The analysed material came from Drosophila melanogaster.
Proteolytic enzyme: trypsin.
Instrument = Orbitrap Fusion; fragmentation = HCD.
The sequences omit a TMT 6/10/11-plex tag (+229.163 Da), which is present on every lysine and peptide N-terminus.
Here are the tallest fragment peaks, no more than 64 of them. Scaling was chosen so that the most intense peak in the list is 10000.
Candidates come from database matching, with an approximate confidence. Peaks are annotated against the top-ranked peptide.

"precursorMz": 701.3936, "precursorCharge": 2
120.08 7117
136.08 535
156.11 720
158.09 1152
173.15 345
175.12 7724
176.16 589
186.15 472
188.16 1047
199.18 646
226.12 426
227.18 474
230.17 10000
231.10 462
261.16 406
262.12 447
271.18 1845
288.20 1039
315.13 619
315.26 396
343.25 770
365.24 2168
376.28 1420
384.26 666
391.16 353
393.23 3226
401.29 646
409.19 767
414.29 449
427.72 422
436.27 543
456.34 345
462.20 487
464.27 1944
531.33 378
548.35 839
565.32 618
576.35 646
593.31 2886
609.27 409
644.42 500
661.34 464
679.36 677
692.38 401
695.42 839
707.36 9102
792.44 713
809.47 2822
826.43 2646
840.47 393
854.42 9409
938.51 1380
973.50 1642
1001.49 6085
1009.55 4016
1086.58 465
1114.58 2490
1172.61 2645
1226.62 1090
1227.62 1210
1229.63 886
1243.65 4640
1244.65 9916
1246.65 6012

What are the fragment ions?
| m/z | ion |
|---|---|
| 175.12 | y1 +R |
| 288.20 | y2 +L |
| 401.29 | y3 +L |
| 548.35 | y4 +F |
| 695.42 | y5 +F |
| 809.47 | y6 +N |
| 938.51 | y7 +E |
| 1009.55 | y8 +A |
| 393.23 | b1 +Y |
| 464.27 | b2 +A |
| 593.31 | b3 +E |
| 707.36 | b4 +N |
| 854.42 | b5 +F |
| 1001.49 | b6 +F |
| 1114.58 | b7 +L |
| 158.09 | y1-NH3 |
| 271.18 | y2-NH3 |
| 384.26 | y3-NH3 |
| 531.33 | y4-NH3 |
| 792.44 | y6-NH3 |
| 365.24 | a1 |
| 436.27 | a2 |
| 565.32 | a3 |
| 679.36 | a4 |
| 826.43 | a5 |
| 973.50 | a6 |
| 1086.58 | a7 |
| 692.38 | p-H2O^2 |
| 199.18 | LL-CO internal |
| 227.18 | LL internal |
| 261.16 | FL internal |
| 262.12 | NF internal |
| 315.13 | AEN internal |
| 391.16 | ENF internal |
| 409.19 | NFF internal |
| 462.20 | AENF internal |
| 120.08 | imm(F) |
| 136.08 | imm(Y) |
| 230.17 | cleaved tag |

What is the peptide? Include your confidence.
YAENFFLLR (90%)

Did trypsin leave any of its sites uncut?
No missed sites.

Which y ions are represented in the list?
y1, y2, y3, y4, y5, y6, y7 and y8.

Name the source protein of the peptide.
Serine/threonine-protein phosphatase alpha-1 isoform (Pp1alpha-96A, P48461), residues 112 to 120.

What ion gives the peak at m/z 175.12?
Ion: y1. m/z: 175.12. Corresponds to the last residue (R), charge 1+.